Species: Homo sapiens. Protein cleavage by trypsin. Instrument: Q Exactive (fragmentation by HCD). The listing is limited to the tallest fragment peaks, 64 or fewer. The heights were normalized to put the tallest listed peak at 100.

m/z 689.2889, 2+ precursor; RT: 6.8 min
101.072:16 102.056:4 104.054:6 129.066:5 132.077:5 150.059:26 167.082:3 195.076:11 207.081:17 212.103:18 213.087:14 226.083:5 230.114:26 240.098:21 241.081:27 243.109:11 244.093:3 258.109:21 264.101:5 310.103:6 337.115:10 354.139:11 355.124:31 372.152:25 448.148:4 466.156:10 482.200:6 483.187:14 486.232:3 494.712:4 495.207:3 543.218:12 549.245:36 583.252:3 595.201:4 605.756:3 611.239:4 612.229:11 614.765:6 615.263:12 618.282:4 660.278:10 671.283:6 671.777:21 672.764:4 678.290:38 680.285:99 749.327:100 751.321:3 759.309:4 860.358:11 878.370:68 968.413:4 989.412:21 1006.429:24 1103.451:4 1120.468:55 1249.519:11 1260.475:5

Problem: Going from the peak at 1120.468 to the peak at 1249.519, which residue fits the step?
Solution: The residue matching the gap of 129.051 is glutamate (E), residue mass 129.043.

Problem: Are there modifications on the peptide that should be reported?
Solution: No.

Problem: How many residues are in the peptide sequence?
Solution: Length: 12 residues.

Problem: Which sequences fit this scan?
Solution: {"QENQEAEREGGM": "99%"}

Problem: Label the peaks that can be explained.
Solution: 749.33 is y7, 680.29 is precursor-H2O++, 878.37 is y8, 1120.47 is y10, 678.29 is y6, 549.25 is y5, 355.12 is b3-NH3, 241.08 is b2-NH3, 150.06 is y1, 230.11 is a2, 372.15 is b3, 1006.43 is y9, 240.10 is b2-H2O, 258.11 is b2, 207.08 is y2, 101.07 is a1, 483.19 is b4-NH3, 354.14 is b3-H2O, 612.23 is b5-NH3, 1249.52 is y11, 243.11 is int NQ, 860.36 is y8-H2O, 660.28 is y6-H2O, 104.05 is imm. M, 614.77 is b11++, 482.20 is b4-H2O, 226.08 is int EN-H2O, 264.10 is y3, 611.24 is b5-H2O, 494.71 is y9-H2O++, 102.06 is imm. E, 1103.45 is y10-NH3, 968.41 is b8-NH3, 486.23 is int EAER, 244.09 is int EN, 605.76 is b11-H2O++, 495.21 is y9-NH3++

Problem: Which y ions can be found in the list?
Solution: y1, y2, y3, y5, y6, y7, y8, y9, y10 and y11.